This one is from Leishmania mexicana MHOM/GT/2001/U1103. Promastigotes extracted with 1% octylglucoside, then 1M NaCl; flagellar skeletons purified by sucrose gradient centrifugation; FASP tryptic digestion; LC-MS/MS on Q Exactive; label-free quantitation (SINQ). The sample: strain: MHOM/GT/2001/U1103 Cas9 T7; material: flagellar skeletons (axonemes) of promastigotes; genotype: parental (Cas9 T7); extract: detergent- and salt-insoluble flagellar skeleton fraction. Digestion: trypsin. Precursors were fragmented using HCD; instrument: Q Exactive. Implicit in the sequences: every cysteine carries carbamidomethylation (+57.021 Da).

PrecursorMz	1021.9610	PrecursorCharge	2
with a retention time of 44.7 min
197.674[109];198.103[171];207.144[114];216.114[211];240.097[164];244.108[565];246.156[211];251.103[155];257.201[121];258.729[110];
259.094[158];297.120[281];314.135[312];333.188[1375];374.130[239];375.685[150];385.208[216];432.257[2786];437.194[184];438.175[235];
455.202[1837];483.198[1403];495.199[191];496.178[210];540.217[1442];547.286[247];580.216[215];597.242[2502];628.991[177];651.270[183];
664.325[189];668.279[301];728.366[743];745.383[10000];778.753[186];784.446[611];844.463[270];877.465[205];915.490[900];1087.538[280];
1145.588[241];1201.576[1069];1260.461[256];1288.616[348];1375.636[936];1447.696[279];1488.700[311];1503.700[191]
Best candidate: (pyro)-QQGWGGASSGGGDAVPTDVSAR (prob. 99%)
Modified residues: cyclisation to pyroglutamate on the N-terminus | Precursor mass error: -0.7 ppm | Intensity explained: 82% | Bonds covered: 15 of 21 | Protein's organism: Leishmania mexicana | Measured neutral mass: 2041.907 Da | Residues the ladder does not order: Q1-Q2, G12-D13, A14-V15, P16-T17, A21-R22
Peak identities:
197.674[109] none;198.103[171] none;207.144[114] none;216.114[211] GW-28 internal;240.097[164] b2;244.108[565] GW internal;246.156[211] y2;251.103[155] none;257.201[121] none;258.729[110] none;
259.094[158] none;297.120[281] b3;314.135[312] PTD internal;333.188[1375] y3;374.130[239] none;375.685[150] none;385.208[216] none;432.257[2786] y4;437.194[184] none;438.175[235] none;
455.202[1837] a4;483.198[1403] b4;495.199[191] none;496.178[210] none;540.217[1442] b5;547.286[247] y5;580.216[215] b6-17;597.242[2502] b6;628.991[177] none;651.270[183] none;
664.325[189] none;668.279[301] b7;728.366[743] none;745.383[10000] y7;778.753[186] none;784.446[611] none;844.463[270] none;877.465[205] none;915.490[900] y9;1087.538[280] y11;
1145.588[241] none;1201.576[1069] y13;1260.461[256] none;1288.616[348] y14;1375.636[936] y15;1447.696[279] none;1488.700[311] none;1503.700[191] y17